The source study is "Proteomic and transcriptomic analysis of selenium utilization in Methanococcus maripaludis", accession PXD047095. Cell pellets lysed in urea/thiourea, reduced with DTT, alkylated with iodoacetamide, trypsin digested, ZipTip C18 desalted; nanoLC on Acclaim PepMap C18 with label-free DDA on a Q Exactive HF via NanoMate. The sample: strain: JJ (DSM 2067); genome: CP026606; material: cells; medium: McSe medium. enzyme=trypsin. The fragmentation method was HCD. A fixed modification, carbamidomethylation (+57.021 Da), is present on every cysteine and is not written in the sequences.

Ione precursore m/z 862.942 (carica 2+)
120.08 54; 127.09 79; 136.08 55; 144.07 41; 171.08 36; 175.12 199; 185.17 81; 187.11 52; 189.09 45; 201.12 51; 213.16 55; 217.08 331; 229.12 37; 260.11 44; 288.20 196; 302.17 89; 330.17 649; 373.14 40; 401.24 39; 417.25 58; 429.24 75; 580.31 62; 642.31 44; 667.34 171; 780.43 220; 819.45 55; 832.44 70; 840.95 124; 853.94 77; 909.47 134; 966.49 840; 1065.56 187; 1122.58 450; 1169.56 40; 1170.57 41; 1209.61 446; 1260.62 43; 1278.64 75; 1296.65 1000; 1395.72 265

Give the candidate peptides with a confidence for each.
TDIVSSGVGELSYEIR
How sure: almost certain

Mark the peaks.
136.08: imm(Y)
175.12: y1
185.17: int IV-CO
187.11: int VS
189.09: a2
201.12: int LS
213.16: int IV
217.08: b2
229.12: int DI
288.20: y2
302.17: a3
330.17: b3
401.24: a4
417.25: y3
429.24: b4
580.31: y4
642.31: b7-H2O
667.34: y5
780.43: y6
853.94: precursor-H2O 2+
909.47: y7
966.49: y8
1065.56: y9
1122.58: y10
1209.61: y11
1278.64: y12-H2O
1296.65: y12
1395.72: y13

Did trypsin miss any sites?
Missed cleavages: none.